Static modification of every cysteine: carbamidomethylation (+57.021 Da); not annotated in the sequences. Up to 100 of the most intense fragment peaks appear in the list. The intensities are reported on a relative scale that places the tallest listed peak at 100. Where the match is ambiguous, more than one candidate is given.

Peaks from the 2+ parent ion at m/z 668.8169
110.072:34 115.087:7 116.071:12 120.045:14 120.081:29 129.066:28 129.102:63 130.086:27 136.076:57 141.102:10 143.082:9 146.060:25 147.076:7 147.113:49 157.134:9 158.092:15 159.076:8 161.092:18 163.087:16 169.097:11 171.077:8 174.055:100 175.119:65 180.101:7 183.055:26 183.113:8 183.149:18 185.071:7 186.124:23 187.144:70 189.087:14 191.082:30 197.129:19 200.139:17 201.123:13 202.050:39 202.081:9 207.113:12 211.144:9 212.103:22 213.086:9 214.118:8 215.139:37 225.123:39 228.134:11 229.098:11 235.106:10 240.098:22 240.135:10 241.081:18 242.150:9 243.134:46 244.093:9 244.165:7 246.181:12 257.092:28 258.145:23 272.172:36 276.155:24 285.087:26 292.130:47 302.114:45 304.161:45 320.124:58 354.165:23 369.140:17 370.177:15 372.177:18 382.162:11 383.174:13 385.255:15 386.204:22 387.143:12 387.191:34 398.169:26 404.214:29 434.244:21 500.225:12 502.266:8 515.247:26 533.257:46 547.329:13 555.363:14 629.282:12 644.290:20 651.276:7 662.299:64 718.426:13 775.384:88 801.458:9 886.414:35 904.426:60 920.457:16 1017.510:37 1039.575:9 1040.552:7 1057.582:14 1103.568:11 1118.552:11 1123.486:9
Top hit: W[+31.9898]TLELEEQEK
Probability correct: 90%
Molecular formula: C58H89N13O23
Calculated mass: 1335.6194 Da
Matched intensity: 37%
Bonds covered: 9 of 9
Observed mass: 1335.619 Da
Peak annotations:
- 775.384: y6+
- 662.299: y5+
- 129.102: y1-H2O+
- 904.426: y7+
- 320.124: b2+
- 147.113: y1+
- 292.130: a2+
- 533.257: y4+
- 302.114: b2-H2O+
- 1017.510: y8+
- 886.414: y7-H2O+
- 387.191: y3-NH3+
- 191.082: a1+
- 404.214: y3+
- 130.086: y1-NH3+
- 515.247: y4-H2O+
- 276.155: y2+
- 354.165: int(ELE-H2O)
- 258.145: y2-H2O+
- 386.204: y3-H2O+
- 644.290: y5-H2O+
- 372.177: int(ELE)
- 1118.552: y9+

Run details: The study covers Spodoptera frugiperda and Trichoplusia ni. The sample: strain: Sf21; material: cells; extract: tryptic peptides, high pH reversed-phase prefractionated; method: MaxQuant Andromeda peak list, HCD FTMS. Peptides were produced with trypsin as the protease. Processing: isotope clusters collapsed and converted to charge 1; other peaks left as measured.